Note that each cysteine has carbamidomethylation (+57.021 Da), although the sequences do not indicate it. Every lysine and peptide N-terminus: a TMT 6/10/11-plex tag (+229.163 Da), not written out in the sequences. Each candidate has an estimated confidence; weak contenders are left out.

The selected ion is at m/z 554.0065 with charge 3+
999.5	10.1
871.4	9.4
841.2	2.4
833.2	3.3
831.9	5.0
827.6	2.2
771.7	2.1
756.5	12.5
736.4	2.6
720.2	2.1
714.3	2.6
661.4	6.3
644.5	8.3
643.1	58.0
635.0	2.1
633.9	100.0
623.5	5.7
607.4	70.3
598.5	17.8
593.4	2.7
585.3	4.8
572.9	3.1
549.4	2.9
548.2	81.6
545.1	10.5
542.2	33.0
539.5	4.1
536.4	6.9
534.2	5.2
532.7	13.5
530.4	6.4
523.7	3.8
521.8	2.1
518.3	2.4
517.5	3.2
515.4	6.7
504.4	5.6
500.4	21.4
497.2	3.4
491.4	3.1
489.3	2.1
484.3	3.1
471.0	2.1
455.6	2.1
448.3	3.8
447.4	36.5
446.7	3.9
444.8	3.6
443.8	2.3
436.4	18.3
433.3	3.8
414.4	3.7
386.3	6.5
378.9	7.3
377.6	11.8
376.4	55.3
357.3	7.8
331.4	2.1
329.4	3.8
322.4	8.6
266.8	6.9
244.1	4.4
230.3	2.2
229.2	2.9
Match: VSVQLDQLTAK
Est. probability: 99%
Next best: none
PTMs: only the fixed ones
Monoisotopic mass: 1658.9973 Da
Mass error: +0.2 ppm
Bonds covered: 6 of 10
Organism: Mus musculus
Fragment assignments:
y1+	376.4
y2+	447.4
y4+	661.4
b3+	515.4
b5+	756.5
b6+	871.4
b6++	436.4
b7+	999.5
b9++	607.4
b10++	643.1
y3-H2O+	530.4
y4-NH3+	644.5
b9-H2O++	598.5
b10-H2O++	633.9
b4++ or y4-H2O++	322.4
b7++ or y7-H2O++	500.4
y1+ 13C	377.6
y2+ 13C	448.3

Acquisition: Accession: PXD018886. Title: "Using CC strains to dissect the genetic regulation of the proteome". Material from Mus musculus was analysed. Experimental condition: material: liver; strain: Collaborative Cross inbred strains (mixed); mixed: 10 Collaborative Cross mice of both sexes plus pooled reference channel. The enzyme used for digestion was trypsin. Mass spectrometer: Orbitrap Fusion Lumos. Fragmentation method: CID. Fragment m/z values are accurate only to about 0.5.